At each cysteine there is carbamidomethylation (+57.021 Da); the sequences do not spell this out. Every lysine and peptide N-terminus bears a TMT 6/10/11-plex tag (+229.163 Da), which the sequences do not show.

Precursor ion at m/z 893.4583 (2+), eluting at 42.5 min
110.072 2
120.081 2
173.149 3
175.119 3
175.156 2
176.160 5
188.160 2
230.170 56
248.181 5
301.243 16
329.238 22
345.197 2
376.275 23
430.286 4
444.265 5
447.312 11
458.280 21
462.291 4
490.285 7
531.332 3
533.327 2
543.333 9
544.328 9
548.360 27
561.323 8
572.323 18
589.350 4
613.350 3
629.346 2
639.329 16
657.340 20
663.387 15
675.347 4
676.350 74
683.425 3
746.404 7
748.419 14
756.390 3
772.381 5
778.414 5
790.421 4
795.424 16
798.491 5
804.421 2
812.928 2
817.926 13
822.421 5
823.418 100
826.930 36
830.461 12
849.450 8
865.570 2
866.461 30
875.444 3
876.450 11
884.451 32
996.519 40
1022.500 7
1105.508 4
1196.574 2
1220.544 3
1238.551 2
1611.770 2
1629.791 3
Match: VENW[Dioxidation]FADDTAK
Reliability: fairly high
Mods: dioxidation on W4; Elemental formula: C74[13C]8H122N16[15N]2O26; Precursor mass error: +1.9 ppm; Bond coverage: 10 of 10; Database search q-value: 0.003; Protein: Transketolase (tkt, A0A6P1ZK50); Residues: 196-206; Neutral mass: 1784.902 Da; Order not shown by the fragments: none
Peak labels:
Imm-F: 120.08
cleaved tag: 230.17
a1+: 301.24
b1+: 329.24
y1+: 376.28
a2+: 430.29
y2+: 447.31
b2+: 458.28
y3-NH3+: 531.33
a3+: 544.33
y3+: 548.36
b3+: 572.32
y4+: 663.39
b4-H2O+: 772.38
y5+: 778.41
y6+: 849.45
parent-H2O++: 884.45
y7+: 996.52
b7-H2O+: 1105.51
y8-H2O+: 1196.57
b8-H2O+: 1220.54
b8+: 1238.55

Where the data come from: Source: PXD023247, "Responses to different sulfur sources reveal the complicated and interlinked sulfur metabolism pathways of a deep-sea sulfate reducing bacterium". The sample derives from Oceanidesulfovibrio marinus. The sample: run type: fraction series; strain: CS1; material: cells. Proteins were cut into peptides with trypsin. Fragmentation by HCD; spectra measured on Q Exactive Plus.